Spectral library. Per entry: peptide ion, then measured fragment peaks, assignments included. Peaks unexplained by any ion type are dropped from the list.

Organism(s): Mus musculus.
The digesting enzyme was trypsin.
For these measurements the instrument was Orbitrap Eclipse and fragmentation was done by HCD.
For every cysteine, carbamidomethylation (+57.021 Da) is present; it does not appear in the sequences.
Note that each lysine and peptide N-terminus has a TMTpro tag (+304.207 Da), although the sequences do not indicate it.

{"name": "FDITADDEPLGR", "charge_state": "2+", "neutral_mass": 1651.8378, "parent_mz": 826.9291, "ions": [[112.09, 35, "imm. R-NH3"], [158.09, 58, "y1-NH3"], [175.12, 197, "y1"], [215.11, 44, "y2-NH3"], [232.14, 75, "y2"], [268.17, 23, "PLG internal"], [288.12, 18, "TAD internal"], [305.21, 105, "whole tag"], [328.20, 36, "y3-NH3"], [345.22, 28, "y3"], [403.15, 31, "TADD internal"], [424.27, 46, "y4-H2O"], [424.29, 107, "a1"], [425.25, 181, "y4-NH3"], [442.28, 908, "y4"], [452.28, 163, "b1"], [553.31, 153, "y5-H2O"], [567.31, 448, "b2"], [571.32, 999, "y5"], [652.40, 31, "a3"], [669.32, 29, "y6-NH3"], [680.39, 148, "b3"], [686.35, 514, "y6"], [763.43, 22, "b4-H2O"], [781.44, 81, "b4"], [782.45, 82, "b4 M+1"], [784.35, 34, "y7-NH3"], [801.37, 47, "y7"], [852.48, 42, "b5"], [872.41, 54, "y8"], [967.51, 94, "b6"], [968.51, 101, "b6 M+1"], [973.46, 91, "y9"], [1082.53, 200, "b7"], [1086.54, 238, "y10"], [1183.58, 23, "a8"], [1201.57, 70, "y11"], [1211.58, 134, "b8"]]}
Probability: 99%

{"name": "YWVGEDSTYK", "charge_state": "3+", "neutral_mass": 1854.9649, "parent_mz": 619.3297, "ions": [[136.08, 267, "imm. Y"], [157.10, 19, "VG internal"], [159.08, 91, "GE-CO internal"], [159.09, 90, "imm. W"], [175.07, 20, "DS-CO internal"], [187.07, 195, "GE internal"], [203.07, 36, "DS internal"], [227.07, 52, "ED-H2O internal"], [245.08, 32, "ED internal"], [284.09, 32, "GED-H2O internal"], [302.10, 125, "GED internal"], [305.21, 177, "whole tag"], [307.70, 22, "y2++"], [389.13, 21, "GEDS internal"], [401.17, 36, "VGED internal"], [440.28, 129, "a1"], [451.32, 999, "y1"], [468.28, 686, "b1"], [596.37, 24, "y2-H2O"], [614.38, 672, "y2"], [626.36, 164, "a2"], [654.36, 904, "b2"], [697.42, 18, "y3-H2O"], [715.43, 169, "y3"], [725.43, 95, "a3"], [753.43, 462, "b3"], [802.46, 62, "y4"], [810.45, 251, "b4"], [899.48, 19, "y5-H2O"], [911.50, 31, "a5"], [917.49, 49, "y5"], [939.49, 90, "b5"], [1054.52, 92, "b6"], [1055.52, 92, "b6 M+1"], [1103.55, 22, "y7"], [1123.54, 47, "b7-H2O"], [1124.54, 55, "b7-H2O M+1"], [1224.59, 30, "b8-H2O"]]}
Probability: 99%

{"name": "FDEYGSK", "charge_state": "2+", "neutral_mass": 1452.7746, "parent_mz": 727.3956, "ions": [[136.08, 84, "imm. Y"], [305.21, 999, "whole tag"], [424.29, 115, "a1"], [451.32, 615, "y1"], [452.28, 297, "b1"], [538.35, 126, "y2"], [567.31, 597, "b2"], [595.37, 473, "y3"], [668.36, 109, "a3"], [696.35, 386, "b3"], [758.44, 283, "y4"], [831.42, 193, "a4"], [859.41, 237, "b4"], [869.47, 100, "y5-H2O"], [887.48, 272, "y5"], [916.43, 144, "b5"], [975.47, 67, "a6"], [985.46, 70, "b6-H2O"], [1002.50, 247, "y6"], [1003.47, 229, "b6"]]}
Probability: 99%

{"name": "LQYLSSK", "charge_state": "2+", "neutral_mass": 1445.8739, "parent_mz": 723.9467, "ions": [[136.08, 111, "imm. Y"], [305.21, 731, "whole tag"], [390.30, 292, "a1"], [418.30, 642, "b1"], [451.32, 999, "y1"], [538.35, 240, "y2"], [546.36, 530, "b2"], [625.38, 372, "y3"], [681.43, 97, "a3"], [709.42, 409, "b3"], [738.47, 268, "y4"], [822.51, 207, "b4"], [901.53, 182, "y5"], [909.54, 85, "b5"], [1029.59, 71, "y6"]]}
Probability: 99%